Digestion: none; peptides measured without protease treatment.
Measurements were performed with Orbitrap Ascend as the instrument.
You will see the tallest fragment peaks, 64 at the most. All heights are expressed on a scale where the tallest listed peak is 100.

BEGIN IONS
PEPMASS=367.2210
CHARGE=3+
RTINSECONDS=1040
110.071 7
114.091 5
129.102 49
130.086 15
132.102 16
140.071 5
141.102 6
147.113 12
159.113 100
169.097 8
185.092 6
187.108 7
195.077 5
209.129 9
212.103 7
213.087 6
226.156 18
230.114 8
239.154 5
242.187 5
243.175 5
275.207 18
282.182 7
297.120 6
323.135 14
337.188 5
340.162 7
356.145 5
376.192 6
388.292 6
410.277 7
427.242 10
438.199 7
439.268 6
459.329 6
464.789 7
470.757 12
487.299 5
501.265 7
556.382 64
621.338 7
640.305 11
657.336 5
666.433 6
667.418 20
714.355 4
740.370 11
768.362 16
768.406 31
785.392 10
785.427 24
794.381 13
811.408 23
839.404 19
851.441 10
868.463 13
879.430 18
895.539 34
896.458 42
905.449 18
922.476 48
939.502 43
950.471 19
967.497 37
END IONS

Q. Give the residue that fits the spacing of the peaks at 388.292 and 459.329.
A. The separation is 71.037, consistent with alanine (A) at residue mass 71.037.

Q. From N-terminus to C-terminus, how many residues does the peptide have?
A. Residues: 10.

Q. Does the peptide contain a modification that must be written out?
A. None.

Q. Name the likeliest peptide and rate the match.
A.
#1 SVQTQPAIKK | 0.99

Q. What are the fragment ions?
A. 129.102 [y1-H2O+], 130.086 [y1-NH3+], 147.113 [y1+], 159.113 [a2+], 169.097 [b2-H2O+], 187.108 [b2+], 275.207 [y2+], 282.182 [internal PAI], 388.292 [y3+], 410.277 [internal PAIK], 459.329 [y4+], 556.382 [y5+], 667.418 [y6-NH3+], 895.539 [y8-H2O+]

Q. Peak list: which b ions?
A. b2.